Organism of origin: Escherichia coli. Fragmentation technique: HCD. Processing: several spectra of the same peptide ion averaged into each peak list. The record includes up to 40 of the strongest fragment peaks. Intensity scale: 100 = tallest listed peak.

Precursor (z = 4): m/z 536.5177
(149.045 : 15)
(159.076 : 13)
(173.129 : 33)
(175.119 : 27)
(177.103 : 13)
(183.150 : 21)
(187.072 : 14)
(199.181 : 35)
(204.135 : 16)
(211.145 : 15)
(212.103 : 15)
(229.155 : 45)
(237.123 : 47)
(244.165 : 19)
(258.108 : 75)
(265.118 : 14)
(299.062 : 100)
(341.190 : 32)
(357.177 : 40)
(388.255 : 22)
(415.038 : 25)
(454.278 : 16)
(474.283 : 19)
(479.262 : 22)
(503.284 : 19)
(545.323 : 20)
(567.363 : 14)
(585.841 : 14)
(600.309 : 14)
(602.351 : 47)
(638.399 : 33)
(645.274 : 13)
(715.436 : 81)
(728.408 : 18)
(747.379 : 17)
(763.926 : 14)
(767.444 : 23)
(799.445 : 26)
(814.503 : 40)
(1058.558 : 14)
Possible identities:
1) ADEVHTMTSLSGFEALLHGK (probable)
Modified residues: none; Theoretical neutral mass: 2142.0416 Da; Explained intensity: 16%; Bonds covered: 8 of 19
Peak annotations:
ion	m/z
a2	159.076
b2	187.072
y2	204.135
y3	341.190
y4	454.278
y5	567.363
y6	638.399
y7	767.444
y10	1058.558